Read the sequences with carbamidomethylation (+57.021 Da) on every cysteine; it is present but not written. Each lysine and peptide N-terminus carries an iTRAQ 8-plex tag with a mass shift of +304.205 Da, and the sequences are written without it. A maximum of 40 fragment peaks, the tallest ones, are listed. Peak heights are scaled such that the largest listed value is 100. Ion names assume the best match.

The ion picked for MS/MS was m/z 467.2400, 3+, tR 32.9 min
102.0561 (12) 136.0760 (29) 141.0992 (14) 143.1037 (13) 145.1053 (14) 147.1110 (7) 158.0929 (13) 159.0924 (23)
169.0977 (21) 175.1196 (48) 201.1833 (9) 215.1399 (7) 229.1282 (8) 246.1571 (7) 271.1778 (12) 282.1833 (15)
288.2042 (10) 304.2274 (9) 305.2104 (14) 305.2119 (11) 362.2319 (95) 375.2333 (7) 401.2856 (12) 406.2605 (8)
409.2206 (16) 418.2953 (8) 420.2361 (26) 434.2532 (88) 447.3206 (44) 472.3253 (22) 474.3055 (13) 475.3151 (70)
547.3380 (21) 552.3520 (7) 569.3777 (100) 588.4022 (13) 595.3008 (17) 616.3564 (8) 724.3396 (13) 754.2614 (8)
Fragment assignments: 102.0561 = E immonium | 136.0760 = Y immonium | 158.0929 = y1-NH3 | 159.0924 = W immonium | 175.1196 = y1 | 229.1282 = y2-NH3 | 246.1571 = y2 | 305.2119 = cleaved tag | 406.2605 = a1 | 409.2206 = y3 | 434.2532 = b1 | 547.3380 = b2 | 595.3008 = y4 | 724.3396 = y5
Likeliest peptide: ELEEWYAR (prob. 99%)
Modifications: only the fixed ones | Calculated mass: 1398.7086 Da | Mass error: -7.5 ppm | Matched intensity: 35% | Bond coverage: 7 of 7 | Taxon: Felis catus | Neutral mass: 1398.698 Da | Order taken from the database: none

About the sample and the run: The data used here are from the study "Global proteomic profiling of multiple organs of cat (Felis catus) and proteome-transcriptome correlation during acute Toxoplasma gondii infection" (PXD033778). Source species: Felis catus. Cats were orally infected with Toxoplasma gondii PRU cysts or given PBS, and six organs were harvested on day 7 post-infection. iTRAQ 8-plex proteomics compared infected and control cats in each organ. Experimental condition: time: 7 days post-infection. The enzyme used for digestion was trypsin. Spectra were acquired on TripleTOF 5600.